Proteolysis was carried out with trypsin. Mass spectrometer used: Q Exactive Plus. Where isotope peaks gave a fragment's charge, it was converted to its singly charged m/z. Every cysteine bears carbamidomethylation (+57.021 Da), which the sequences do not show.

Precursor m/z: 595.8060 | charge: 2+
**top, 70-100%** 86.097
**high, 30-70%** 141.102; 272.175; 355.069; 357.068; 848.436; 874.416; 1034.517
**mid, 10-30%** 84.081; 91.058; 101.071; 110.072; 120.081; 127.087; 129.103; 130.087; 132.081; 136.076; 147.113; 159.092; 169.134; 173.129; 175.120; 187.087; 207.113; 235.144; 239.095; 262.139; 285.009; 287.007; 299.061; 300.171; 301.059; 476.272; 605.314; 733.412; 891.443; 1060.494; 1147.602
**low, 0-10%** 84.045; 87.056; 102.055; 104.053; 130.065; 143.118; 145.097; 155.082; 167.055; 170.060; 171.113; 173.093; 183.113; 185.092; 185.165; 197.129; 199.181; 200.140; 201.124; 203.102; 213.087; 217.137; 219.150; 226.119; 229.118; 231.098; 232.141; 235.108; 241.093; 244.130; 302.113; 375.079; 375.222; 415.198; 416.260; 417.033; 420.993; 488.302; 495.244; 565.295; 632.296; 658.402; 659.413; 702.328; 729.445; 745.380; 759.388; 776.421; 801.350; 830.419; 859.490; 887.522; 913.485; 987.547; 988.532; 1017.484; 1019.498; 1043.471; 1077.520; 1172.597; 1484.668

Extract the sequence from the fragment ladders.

Neutral precursor mass: 1189.597 Da, from m/z 595.8060 at charge 2+.

For the y series, read from the C-terminus and start from water plus a proton (19.018):
y1 147.113: +128.095 = K
y2 262.139: +115.026 = D
y3 375.222: +113.083 = L/I
y4 476.272: +101.050 = T
y5 605.314: +129.042 = E
y6 776.421: +171.107 = K(+43.01)
y7 891.443: +115.022 = D
y8 1077.520: +186.077 = W
Last y ion to whole peptide (MH+): 113.08 = L/I

b series read N-terminus first; origin at a proton (1.007):
b2 300.171: +299.164 = maybe L/I + W; order not shown
b3 415.198: +115.027 = D

The assignment is LWDK(carb)ETLDK, and calculation gives its mass as 1189.598 Da. Caveat: nothing in these steps tells L from I.

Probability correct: 90%
Fragment assignments: imm(E-H2O) at 84.045, imm(K-NH3) at 84.081, imm(L/I) at 86.097, imm(E) at 102.055, y_1-H2O at 129.103, y_1-NH3 at 130.087, y_1 at 147.113, imm(W) at 159.092, y_2-H2O at 244.130, y_2 at 262.139, a_2 at 272.175, b_2 at 300.171, y_3 at 375.222, b_3 at 415.198, y_4 at 476.272, y_5 at 605.314, y_6-NH3 at 759.388, y_6 at 776.421, y_7-NH3 at 874.416, y_7 at 891.443, y_8-NH3 at 1060.494, y_8 at 1077.520